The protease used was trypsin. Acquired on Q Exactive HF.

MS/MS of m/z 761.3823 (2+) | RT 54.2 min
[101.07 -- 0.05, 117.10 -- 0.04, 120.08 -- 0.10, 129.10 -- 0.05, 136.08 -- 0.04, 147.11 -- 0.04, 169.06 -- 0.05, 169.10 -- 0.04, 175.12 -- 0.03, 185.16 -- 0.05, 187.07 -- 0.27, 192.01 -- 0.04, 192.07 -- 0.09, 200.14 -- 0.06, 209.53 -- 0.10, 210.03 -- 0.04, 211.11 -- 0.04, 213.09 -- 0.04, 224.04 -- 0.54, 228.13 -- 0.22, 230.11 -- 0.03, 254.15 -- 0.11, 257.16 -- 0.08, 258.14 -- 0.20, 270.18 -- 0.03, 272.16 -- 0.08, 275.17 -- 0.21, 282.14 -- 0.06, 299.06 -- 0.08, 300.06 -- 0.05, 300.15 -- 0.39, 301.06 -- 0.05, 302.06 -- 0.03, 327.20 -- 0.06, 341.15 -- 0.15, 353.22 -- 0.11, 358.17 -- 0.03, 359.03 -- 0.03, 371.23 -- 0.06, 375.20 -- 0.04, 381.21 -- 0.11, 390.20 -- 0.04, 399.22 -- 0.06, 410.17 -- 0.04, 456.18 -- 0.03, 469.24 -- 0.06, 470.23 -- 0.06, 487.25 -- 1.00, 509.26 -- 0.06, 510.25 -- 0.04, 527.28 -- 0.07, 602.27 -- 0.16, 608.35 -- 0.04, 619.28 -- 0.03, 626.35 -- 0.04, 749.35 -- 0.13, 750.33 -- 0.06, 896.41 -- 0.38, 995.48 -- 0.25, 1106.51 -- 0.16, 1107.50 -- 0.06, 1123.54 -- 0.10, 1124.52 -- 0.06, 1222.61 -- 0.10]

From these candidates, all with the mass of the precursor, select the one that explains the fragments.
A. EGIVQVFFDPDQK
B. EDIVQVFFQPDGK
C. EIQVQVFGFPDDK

Best fit: A
Matched b and y ions by option: 15 for A, 2 for B and 1 for C.

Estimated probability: 99%
Assigned peaks: [(101.07, "Imm-Q"), (120.08, "Imm-F"), (129.10, "y1-H2O"), (147.11, "y1"), (169.06, "b2-H2O"), (187.07, "b2"), (200.14, "internal VQ-CO"), (213.09, "internal DP"), (228.13, "internal VQ"), (257.16, "y2-H2O"), (258.14, "y2-NH3"), (270.18, "internal GIV"), (272.16, "a3"), (275.17, "y2"), (282.14, "b3-H2O"), (300.15, "b3"), (327.20, "internal VQV"), (341.15, "internal PDQ"), (371.23, "a4"), (375.20, "internal QVF"), (381.21, "b4-H2O"), (390.20, "y3"), (399.22, "b4"), (410.17, "internal FFD"), (469.24, "y4-H2O"), (470.23, "y4-NH3"), (487.25, "y4"), (509.26, "b5-H2O"), (510.25, "b5-NH3"), (527.28, "b5"), (602.27, "y5"), (626.35, "b6"), (749.35, "y6"), (896.41, "y7"), (995.48, "y8"), (1106.51, "y9-NH3"), (1123.54, "y9"), (1222.61, "y10")]